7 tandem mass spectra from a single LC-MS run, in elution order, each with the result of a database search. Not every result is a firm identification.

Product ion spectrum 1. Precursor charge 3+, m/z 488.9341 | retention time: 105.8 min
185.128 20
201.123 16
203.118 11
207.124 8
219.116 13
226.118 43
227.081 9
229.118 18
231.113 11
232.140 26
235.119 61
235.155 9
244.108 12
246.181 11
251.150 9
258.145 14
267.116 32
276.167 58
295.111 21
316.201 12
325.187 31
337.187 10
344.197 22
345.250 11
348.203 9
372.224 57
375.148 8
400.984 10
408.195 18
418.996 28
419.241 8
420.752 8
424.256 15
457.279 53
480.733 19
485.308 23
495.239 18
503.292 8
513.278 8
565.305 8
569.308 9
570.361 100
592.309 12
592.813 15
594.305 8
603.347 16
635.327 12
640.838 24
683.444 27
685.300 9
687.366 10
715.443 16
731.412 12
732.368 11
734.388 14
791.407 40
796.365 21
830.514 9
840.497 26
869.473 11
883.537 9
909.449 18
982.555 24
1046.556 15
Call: ALPHLM(ox)VSDLPQK
Probability correct: 0.90
Alternatives: none in contention
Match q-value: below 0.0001
Source protein: Glutamate racemase (murI, Q8KFN8)
Neutral mass: 1463.780 Da
Peak labels:
372.224  y3 +PQK
485.308  y4 +L
687.366  y6 +SD
1046.556  y9 +LM(ox)V
592.309  y10++ +H
640.838  y11++ +P
185.128  b2 +AL
419.241  b4 +PH
258.145  y2-NH3
869.473  y8-CH4SO
982.555  y9-CH4SO
592.813  y10++ 13C
Looks chimeric with: M(ox)FLPQVVK/2 at m/z 489.28, with y2 246.181, b2 295.111, y3 345.250, b3 408.195, y5 570.361, y6 683.444, y7 830.514

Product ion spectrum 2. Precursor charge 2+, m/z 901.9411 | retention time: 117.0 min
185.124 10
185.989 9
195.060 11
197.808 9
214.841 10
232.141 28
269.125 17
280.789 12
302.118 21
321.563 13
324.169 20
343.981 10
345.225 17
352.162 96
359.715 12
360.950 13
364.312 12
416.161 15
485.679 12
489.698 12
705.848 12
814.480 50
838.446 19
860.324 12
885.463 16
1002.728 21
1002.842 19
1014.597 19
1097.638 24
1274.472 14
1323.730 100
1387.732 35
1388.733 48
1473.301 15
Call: GGPGM(ox)PEM(ox)LSPTSAIIGR
Probability correct: 0.90
Alternatives: none in contention
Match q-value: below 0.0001
Source protein: Dihydroxy-acid dehydratase (ilvD, Q8KER4)
Neutral mass: 1801.868 Da
Peak labels:
232.141  y2 +GR
345.225  y3 +I
814.480  y8
1014.597  y10 +LS
1387.732  y13 +PEM(ox)
269.125  b4
416.161  b5 +M(ox)
1097.638  y11-CH4SO
1323.730  y13-CH4SO
352.162  b5-CH4SO
302.118  internal PGM(ox)
1388.733  y13 13C

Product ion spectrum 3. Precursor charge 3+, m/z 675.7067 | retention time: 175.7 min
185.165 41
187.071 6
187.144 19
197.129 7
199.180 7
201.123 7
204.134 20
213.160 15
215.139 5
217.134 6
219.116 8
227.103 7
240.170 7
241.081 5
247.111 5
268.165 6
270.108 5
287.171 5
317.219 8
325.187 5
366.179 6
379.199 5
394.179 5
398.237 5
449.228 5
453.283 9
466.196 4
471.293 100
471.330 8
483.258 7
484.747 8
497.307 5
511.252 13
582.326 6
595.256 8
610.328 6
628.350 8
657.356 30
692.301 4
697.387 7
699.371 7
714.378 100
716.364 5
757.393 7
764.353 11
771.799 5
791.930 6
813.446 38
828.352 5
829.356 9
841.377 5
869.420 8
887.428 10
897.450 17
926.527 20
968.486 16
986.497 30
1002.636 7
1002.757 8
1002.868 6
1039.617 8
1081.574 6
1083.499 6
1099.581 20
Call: VLGGGLMEASAILVGGEPGIGK
Probability correct: 0.99
Alternatives: none in contention
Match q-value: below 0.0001
Source protein: DNA repair protein RadA (radA, Q8KD59)
Neutral mass: 2024.098 Da
Peak labels:
204.134  y2 +GK
317.219  y3 +I
471.293  y5 +PG
657.356  y7 +GE
714.378  y8 +G
813.446  y9 +V
926.527  y10 +L
1039.617  y11 +I
213.160  b2 +VL
497.307  b6
628.350  b7 +M
757.393  b8 +E
986.497  b11 +ASA
1099.581  b12 +I
582.326  y6-H2O
897.450  b10-H2O
968.486  b11-H2O
1081.574  b12-H2O
185.165  a2
187.071  internal GE
227.103  internal EP
268.165  internal PGI
325.187  internal PGIG
Looks chimeric with: M(ox)VFSNPFQLIGYAADM(ox)GK/3 at m/z 674.32, with b2 247.111, b3 394.179, y4 466.196, b5 595.256, y8 828.352

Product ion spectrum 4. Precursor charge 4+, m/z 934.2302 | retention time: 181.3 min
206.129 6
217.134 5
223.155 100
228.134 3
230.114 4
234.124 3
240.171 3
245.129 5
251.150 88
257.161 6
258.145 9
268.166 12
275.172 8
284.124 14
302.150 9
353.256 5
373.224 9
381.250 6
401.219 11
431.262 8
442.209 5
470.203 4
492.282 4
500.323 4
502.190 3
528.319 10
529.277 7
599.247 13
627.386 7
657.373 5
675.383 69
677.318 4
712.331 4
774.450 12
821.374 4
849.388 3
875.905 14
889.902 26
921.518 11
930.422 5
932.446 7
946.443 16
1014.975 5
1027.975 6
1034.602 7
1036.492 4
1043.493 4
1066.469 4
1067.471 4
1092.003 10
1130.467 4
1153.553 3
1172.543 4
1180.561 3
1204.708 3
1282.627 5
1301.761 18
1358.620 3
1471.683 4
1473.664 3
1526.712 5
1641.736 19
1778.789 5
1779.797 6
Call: HLPADWEITVIDRDDDHIYQPGLLFVPFGVQK
Probability correct: 0.90
Alternatives: none in contention
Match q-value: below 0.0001
Source protein: Sulfide dehydrogenase, flavoprotein subunit, putative (CT1025, Q8KDM1)
Neutral mass: 3732.892 Da
Peak labels:
275.172  y2 +QK
431.262  y4 +GV
675.383  y6 +PF
774.450  y7 +V
921.518  y8 +F
1034.602  y9 +L
1204.708  y11 +GL
1301.761  y12 +P
251.150  b2 +HL
849.388  b7
946.443  b16++
1014.975  b17++ +H
257.161  y2-H2O
258.145  y2-NH3
223.155  a2
217.134  internal PF-CO
228.134  internal VQ
245.129  internal PF
268.166  internal PGL
284.124  internal PAD
302.150  internal PFG
381.250  internal PGLL
401.219  internal VPFG
470.203  internal PADW
502.190  internal ADWE
528.319  internal PGLLF
529.277  internal PFGVQ
599.247  internal PADWE
627.386  internal PGLLFV
712.331  internal PADWEI

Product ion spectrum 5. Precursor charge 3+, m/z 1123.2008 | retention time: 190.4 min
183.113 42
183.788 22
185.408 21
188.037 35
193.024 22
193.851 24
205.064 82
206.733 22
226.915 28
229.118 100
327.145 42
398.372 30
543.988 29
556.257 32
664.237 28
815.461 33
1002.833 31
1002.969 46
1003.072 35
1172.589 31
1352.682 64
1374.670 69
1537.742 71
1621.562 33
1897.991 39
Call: GM(ox)WSADPDTIEKLQEIYSDLEDRLEGIEV
Probability correct: 0.60
Alternatives: none in contention
Neutral mass: 3366.581 Da
Peak labels:
815.461  y7
1374.670  y12
1537.742  y13 +Y
1352.682  y23++
205.064  b2 +GM(ox)
664.237  b6
229.118  y2-H2O
327.145  b3-CH4SO
556.257  internal PDTIE

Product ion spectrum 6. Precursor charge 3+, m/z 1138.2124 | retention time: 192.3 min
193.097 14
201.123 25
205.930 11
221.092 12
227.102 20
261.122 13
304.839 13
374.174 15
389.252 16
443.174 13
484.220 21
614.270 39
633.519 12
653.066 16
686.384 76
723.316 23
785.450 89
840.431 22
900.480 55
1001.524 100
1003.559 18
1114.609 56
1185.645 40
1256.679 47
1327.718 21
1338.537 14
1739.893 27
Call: TVFDMFIEESEPFTPEWAAAITDVPAETIR
Probability correct: 0.90
Alternatives: none in contention
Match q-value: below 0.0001
Source protein: Polysulfide reductase, subunit A, putative (CT0496, Q8KF36)
Neutral mass: 3411.615 Da
Peak labels:
389.252  y3 +TIR
686.384  y6 +PAE
785.450  y7 +V
900.480  y8 +D
1001.524  y9 +T
1114.609  y10 +I
1185.645  y11 +A
1256.679  y12 +A
1327.718  y13 +A
1739.893  y16 +PEW
201.123  b2 +TV
723.316  b6-H2O
227.102  internal EP
443.174  internal ESEP
484.220  internal PEWA

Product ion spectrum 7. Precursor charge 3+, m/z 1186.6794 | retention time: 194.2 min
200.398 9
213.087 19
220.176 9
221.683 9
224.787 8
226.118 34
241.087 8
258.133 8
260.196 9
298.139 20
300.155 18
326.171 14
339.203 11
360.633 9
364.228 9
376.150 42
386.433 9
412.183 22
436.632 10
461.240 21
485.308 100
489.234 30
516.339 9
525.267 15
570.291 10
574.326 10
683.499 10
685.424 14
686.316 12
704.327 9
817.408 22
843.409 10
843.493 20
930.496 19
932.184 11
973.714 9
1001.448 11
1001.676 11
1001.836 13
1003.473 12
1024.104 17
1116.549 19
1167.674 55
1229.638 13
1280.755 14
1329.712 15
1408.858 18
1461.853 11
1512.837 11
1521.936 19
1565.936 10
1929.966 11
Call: IPDYLSQLGELVLAPEANIIKLPNISASIPQLK
Probability correct: 0.90
Alternatives: none in contention
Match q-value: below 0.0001
Source protein: Isocitrate dehydrogenase [NADP] (icd, Q8KFH5)
Neutral mass: 3557.016 Da
Peak labels:
260.196  y2 +LK
485.308  y4 +PQ
685.424  y6 +SI
843.493  y8 +SA
1167.674  y11 +PNI
1280.755  y12 +L
1408.858  y13 +K
1521.936  y14 +I
326.171  b3 +IPD
489.234  b4 +Y
817.408  b7 +LSQ
930.496  b8 +L
1116.549  b10 +GE
1229.638  b11 +L
1512.837  b14 +VLA
461.240  a4
213.087  internal PD
226.118  internal PQ
298.139  internal APE
300.155  internal LGE
339.203  internal IPQ
376.150  internal PDY
412.183  internal PEAN
525.267  internal PEANI
570.291  internal PNISAS
704.327  internal PDYLSQ

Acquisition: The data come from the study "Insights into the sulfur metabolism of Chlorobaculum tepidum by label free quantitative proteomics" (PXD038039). Sampled organism(s): Chlorobaculum tepidum TLS. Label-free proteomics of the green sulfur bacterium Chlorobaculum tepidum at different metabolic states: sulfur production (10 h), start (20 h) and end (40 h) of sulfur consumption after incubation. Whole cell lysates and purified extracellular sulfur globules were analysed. Recorded for this sample: material: whole cell lysate; time: 40 hours post incubation. Digested with trypsin. Peptides were fragmented with HCD.